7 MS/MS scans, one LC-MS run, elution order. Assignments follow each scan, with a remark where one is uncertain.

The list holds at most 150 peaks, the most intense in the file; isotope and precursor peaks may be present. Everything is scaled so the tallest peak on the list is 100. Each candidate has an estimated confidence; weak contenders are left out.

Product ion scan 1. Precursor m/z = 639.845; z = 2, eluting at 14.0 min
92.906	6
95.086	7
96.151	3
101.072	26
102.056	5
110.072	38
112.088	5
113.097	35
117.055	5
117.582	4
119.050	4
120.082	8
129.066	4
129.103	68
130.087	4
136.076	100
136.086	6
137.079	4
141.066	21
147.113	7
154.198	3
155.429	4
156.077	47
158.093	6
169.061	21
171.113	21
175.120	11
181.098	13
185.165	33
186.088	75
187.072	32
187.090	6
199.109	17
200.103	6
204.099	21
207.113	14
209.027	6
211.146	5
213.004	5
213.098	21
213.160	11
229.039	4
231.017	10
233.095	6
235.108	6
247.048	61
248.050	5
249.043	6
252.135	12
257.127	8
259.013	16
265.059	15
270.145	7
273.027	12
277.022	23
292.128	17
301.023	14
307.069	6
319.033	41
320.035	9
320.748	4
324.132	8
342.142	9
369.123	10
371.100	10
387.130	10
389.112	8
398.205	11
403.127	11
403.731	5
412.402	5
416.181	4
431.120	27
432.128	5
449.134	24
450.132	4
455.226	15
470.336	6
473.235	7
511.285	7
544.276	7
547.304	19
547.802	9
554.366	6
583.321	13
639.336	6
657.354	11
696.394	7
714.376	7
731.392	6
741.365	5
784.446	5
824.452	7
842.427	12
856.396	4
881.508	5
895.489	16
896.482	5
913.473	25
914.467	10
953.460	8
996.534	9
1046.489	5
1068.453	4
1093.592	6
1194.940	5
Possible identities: no confident match
Observed mass: 1277.675 Da
Seems to contain ions of: KGESAALGQAYQG (2+), giving y2 204.099, b5 473.235, b6 544.276, b7 657.354, b8 714.376, b10 913.473

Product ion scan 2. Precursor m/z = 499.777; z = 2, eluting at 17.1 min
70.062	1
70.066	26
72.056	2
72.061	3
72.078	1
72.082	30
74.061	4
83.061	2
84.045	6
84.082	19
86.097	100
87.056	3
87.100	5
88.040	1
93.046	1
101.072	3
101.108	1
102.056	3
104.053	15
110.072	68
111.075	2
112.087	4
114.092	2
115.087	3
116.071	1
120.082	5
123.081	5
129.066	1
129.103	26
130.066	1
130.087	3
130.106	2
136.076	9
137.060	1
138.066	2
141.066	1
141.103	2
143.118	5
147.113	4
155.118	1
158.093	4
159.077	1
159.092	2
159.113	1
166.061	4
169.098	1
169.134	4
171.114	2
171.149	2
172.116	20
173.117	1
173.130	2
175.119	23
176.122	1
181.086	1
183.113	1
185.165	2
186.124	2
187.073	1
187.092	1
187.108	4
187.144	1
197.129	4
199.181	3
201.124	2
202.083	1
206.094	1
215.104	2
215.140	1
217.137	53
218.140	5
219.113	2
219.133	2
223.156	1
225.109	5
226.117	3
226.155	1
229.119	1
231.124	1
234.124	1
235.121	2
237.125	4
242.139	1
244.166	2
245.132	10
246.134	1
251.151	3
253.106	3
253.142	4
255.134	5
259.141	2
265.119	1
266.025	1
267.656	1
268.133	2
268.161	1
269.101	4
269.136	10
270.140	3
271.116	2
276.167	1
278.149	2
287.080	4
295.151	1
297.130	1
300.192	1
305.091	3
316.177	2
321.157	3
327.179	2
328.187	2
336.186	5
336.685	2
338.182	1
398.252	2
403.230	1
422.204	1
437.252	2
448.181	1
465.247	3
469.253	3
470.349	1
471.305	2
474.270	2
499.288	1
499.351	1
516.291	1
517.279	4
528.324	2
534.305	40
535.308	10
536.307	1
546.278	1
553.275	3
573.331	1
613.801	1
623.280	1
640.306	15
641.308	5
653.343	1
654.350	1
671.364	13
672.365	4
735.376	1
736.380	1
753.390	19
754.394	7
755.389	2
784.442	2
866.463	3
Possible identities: no reliable match
Observed mass: 997.539 Da

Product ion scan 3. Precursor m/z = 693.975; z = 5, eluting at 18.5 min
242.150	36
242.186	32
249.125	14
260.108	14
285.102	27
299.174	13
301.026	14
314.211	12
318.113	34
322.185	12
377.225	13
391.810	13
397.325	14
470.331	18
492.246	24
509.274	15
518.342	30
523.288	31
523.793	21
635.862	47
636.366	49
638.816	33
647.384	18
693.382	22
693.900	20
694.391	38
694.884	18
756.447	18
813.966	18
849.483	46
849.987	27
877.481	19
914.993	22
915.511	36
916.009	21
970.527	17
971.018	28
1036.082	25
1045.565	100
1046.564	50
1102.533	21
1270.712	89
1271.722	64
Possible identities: unassigned
Observed mass: 3464.839 Da

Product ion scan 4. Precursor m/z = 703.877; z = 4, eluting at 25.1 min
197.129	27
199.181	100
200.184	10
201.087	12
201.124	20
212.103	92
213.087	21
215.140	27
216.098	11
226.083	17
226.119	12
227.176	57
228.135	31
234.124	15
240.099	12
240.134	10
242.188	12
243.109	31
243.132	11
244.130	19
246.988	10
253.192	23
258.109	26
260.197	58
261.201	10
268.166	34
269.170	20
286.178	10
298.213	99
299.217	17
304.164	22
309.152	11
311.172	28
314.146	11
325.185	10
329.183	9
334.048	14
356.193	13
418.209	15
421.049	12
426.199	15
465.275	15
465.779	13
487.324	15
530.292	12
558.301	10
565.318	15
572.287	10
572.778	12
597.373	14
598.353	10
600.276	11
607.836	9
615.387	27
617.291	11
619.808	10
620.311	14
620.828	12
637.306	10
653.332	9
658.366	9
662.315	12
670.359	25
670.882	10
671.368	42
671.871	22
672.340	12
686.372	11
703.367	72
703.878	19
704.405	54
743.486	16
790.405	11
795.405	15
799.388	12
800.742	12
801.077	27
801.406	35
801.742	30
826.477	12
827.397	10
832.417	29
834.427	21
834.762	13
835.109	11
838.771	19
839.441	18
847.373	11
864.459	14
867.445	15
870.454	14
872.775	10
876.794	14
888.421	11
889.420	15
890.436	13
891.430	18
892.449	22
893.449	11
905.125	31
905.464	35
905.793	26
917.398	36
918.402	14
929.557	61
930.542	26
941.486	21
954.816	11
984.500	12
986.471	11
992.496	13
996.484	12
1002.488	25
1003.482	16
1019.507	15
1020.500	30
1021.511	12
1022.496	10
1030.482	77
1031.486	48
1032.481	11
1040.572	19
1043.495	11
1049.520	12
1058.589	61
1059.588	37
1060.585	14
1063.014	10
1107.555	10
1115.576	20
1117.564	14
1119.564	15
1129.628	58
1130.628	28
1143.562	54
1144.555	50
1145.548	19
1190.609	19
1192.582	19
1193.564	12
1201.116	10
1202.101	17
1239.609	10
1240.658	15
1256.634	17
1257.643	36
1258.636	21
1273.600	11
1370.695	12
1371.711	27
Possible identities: no reliable match
Observed mass: 2811.479 Da

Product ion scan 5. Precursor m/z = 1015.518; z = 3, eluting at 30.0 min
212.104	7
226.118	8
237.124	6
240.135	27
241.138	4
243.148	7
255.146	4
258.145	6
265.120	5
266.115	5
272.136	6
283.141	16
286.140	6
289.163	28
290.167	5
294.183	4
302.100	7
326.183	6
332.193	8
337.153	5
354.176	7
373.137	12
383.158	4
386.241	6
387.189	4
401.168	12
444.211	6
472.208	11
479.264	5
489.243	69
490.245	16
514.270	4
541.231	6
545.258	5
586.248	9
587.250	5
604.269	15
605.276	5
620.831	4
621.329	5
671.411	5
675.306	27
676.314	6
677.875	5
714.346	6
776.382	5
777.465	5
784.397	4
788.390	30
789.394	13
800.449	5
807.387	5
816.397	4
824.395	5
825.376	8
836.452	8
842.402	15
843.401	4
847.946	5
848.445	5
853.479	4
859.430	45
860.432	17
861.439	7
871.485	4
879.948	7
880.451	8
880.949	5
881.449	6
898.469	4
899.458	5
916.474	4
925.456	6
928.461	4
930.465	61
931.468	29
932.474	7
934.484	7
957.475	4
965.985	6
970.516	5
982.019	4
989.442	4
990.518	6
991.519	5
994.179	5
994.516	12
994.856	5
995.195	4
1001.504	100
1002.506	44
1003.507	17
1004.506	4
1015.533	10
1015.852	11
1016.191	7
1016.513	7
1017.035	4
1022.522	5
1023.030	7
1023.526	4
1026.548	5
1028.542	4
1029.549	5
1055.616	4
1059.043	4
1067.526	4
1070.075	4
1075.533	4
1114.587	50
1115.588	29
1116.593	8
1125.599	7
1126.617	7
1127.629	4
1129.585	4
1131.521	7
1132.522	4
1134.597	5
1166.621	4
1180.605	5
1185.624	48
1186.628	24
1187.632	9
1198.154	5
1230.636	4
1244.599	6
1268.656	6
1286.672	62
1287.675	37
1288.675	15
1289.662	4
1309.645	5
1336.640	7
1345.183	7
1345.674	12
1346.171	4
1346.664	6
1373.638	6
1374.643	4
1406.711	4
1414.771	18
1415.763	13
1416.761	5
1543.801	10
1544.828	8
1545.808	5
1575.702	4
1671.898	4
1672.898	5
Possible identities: no peptide assigned
Observed mass: 3043.532 Da

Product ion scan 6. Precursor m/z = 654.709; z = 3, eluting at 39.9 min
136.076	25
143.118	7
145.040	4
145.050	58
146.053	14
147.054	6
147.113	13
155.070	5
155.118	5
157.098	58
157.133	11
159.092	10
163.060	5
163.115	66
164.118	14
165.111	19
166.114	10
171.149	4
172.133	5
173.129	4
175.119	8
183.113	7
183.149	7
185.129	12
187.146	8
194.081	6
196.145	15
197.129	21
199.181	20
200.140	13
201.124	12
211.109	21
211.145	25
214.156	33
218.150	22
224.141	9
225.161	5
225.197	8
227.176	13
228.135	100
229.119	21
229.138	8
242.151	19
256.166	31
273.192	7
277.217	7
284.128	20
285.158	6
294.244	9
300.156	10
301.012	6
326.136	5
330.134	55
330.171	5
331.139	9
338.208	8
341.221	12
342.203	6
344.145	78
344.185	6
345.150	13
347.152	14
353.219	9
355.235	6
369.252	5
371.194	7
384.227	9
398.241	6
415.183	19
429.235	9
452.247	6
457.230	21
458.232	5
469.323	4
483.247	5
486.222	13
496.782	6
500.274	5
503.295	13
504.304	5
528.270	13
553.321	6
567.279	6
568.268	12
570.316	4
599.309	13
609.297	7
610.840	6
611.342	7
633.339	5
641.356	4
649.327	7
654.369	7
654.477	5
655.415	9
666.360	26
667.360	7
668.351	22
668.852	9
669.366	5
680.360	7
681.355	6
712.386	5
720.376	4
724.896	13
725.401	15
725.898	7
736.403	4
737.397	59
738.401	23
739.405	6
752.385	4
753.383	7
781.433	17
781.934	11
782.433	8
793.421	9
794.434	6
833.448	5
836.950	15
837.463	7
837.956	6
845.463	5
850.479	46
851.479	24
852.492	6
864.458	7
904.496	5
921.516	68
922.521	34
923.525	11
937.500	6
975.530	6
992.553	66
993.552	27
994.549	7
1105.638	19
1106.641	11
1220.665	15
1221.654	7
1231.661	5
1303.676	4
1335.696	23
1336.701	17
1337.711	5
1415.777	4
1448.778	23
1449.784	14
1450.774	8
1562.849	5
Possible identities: unknown
Observed mass: 1961.105 Da

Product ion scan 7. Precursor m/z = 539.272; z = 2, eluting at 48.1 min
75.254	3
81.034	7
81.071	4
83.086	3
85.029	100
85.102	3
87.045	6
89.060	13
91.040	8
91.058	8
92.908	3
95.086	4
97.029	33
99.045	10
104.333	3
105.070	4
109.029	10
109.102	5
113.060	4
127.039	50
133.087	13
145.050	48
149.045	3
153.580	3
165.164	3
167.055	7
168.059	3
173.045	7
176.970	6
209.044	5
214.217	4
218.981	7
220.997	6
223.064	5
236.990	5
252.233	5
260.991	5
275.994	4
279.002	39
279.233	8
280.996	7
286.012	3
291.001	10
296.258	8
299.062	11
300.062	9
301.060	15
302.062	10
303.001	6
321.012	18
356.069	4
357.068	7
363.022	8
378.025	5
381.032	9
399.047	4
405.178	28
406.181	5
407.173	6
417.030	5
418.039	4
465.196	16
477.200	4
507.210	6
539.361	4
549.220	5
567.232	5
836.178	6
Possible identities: none found
Observed mass: 1076.529 Da

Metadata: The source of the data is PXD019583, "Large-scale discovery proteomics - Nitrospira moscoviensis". organism=Nitrospira moscoviensis. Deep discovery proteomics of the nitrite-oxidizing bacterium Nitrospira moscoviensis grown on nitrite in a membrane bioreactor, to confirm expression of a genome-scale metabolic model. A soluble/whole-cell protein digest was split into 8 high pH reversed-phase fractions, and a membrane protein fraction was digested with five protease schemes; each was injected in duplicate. The sample: strain: M-1; genome: NZ_CP011801.1; material: cells; medium: NOB mineral salts medium with nitrite; setting: membrane bioreactor, steady state; extract: membrane protein fraction (DDM solubilised). Proteins were proteolysed with trypsin. Source instrument: Q Exactive.